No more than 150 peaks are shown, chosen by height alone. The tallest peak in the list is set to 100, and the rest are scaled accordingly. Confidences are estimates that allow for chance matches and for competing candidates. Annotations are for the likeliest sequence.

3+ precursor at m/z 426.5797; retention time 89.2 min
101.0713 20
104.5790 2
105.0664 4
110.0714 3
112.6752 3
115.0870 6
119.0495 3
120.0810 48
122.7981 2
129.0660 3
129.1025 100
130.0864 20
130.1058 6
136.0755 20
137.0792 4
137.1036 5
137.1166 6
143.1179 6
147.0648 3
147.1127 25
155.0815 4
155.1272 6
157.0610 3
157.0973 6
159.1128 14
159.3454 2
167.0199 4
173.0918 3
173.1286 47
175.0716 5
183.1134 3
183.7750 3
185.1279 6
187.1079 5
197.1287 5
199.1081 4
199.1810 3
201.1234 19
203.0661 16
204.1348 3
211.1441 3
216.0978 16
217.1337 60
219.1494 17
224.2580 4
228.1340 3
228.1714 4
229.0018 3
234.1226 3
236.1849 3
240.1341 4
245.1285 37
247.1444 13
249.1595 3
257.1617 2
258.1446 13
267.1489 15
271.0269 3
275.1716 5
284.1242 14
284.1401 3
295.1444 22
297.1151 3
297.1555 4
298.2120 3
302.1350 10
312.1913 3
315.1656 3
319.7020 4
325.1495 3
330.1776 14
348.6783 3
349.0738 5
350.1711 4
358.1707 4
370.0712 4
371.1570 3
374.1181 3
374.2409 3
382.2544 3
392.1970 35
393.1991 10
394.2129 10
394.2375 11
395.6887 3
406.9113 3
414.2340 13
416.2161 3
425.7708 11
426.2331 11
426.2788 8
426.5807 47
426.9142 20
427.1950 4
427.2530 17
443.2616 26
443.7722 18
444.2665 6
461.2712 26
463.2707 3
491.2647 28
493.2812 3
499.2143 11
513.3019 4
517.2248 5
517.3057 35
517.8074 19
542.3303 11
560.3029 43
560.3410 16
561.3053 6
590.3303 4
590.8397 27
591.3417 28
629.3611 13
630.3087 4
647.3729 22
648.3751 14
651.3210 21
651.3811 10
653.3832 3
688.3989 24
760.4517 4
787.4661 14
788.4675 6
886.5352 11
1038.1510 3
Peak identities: y1+ +K 147.1127, y2+ +Q 275.1716, y3+ +V 374.2409, y5+ +GE 560.3029, y6+ +K 688.3989, y7+ +V 787.4661, y7++ 394.2375, y8+ +V 886.5352, y8++ 443.7722, y9++ +F 517.3057, y10++ +F 590.8397, b2+ +PF 245.1285, b3+ +F 392.1970, b4+ +V 491.2647, b5+ +V 590.3303, y1-H2O+ 129.1025, y1-NH3+ 130.0864, y2-H2O+ 257.1617, y2-NH3+ 258.1446, b9-H2O++ 493.2812, a2+ 217.1337, a4+ 463.2707, parent+++ 426.5807, internal KGE-H2O 297.1555, internal KGE 315.1656, internal FFV 394.2129, internal VKGE 414.2340, Q immonium 101.0713, F immonium 120.0810, y1-H2O+ isotope 130.1058, b3+ isotope 393.1991, parent+++ isotope 426.9142, parent+++ 2nd isotope 427.2530, y9++ isotope 517.8074, y5+ isotope 561.3053, y10++ isotope 591.3417, y7+ isotope 788.4675
Top candidate: PFFVVKGEVQK
How sure: 0.99

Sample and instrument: Sample source (organism): Homo sapiens. Sample details: material: cells; strain: 143B.TK- and its rho0 derivative (mixed); method: SILAC labelling, Q Exactive; silac mix: rho0 cells versus parental 143B.TK- cells. Fragmentation was done with HCD.